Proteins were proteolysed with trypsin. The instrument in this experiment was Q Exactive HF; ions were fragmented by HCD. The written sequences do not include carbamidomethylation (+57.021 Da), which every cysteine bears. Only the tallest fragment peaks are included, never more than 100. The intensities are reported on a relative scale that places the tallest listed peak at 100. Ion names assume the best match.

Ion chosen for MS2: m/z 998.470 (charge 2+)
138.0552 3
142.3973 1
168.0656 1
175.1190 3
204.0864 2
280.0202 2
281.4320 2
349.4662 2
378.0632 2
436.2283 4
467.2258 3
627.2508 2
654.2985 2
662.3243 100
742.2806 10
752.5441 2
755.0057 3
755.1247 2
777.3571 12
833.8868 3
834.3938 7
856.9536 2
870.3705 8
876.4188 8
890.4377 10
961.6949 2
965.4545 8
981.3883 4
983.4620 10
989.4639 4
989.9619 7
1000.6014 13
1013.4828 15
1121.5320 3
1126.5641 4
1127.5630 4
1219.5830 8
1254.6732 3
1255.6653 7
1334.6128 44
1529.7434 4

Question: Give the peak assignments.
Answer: y1 +R at 175.1190; y3 +NF at 436.2283; y5 +PE at 662.3243; y6 +D at 777.3571; y7 +V at 876.4188; y8 +H at 1013.4828; y9 +L at 1126.5641; y10 +K at 1254.6732; y12 +CD at 1529.7434; y13(2+) +H at 833.8868; y14(2+) +L at 890.4377; b4 at 467.2258; b5 +C at 627.2508; b6 +D at 742.2806; b7 +K at 870.3705; b8 +L at 983.4620; b10 +HV at 1219.5830; b11 +D at 1334.6128; b8-H2O at 965.4545; precursor-H2O(2+) at 989.4639; precursor-NH3(2+) at 989.9619; y9+i at 1127.5630

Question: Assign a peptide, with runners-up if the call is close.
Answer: SELHCDKLHVDPENFR [almost certain]

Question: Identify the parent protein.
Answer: Hemoglobin subunit delta (HBD, P02042), residues 90 to 105; it is shared, with other genes numbering 2.

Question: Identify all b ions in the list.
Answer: b4, b5, b6, b7, b8, b10 and b11.